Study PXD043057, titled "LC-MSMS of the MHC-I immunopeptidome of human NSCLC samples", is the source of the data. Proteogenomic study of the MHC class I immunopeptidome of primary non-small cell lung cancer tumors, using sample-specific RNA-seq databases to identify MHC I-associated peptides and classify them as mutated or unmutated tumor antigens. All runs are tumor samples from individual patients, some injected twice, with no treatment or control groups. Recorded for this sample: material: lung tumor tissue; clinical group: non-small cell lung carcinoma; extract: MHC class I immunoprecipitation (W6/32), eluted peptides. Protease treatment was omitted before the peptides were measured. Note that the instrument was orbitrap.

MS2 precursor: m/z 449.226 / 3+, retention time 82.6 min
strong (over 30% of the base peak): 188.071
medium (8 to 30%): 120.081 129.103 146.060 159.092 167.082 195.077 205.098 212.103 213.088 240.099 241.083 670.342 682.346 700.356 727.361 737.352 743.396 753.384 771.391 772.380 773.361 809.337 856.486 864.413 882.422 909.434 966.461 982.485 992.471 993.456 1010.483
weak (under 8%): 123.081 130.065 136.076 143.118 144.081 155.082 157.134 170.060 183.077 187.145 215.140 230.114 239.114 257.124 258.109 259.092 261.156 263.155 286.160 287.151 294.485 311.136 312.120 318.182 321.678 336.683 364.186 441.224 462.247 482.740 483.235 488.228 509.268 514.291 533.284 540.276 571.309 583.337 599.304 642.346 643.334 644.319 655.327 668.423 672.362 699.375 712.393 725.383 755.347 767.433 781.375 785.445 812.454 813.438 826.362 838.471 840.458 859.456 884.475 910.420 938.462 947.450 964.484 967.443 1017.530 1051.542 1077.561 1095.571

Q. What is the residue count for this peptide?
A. Residue count: 11.

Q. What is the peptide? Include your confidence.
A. QEAGTFRHTLW, 0.99

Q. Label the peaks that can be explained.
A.
Imm-F: 120.081
Imm-W: 159.092
y1: 205.098
a2: 230.114
b2-H2O: 240.099
b2-NH3: 241.083
b2: 258.109
b3-H2O: 311.136
b3-NH3: 312.120
y2: 318.182
int(GTFR): 462.247
y8++: 509.268
y5: 712.393
b7-H2O: 772.380
b7-NH3: 773.361
y6: 859.456
b8-H2O: 909.434
b8-NH3: 910.420
b9-H2O: 1010.483
y8: 1017.530

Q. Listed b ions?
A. b2.

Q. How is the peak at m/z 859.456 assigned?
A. m/z: 859.456 | Ion: y6 | Description: the last 6 residues (FRHTLW), charge 1+

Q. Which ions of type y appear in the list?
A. y1, y2, y5, y6 and y8.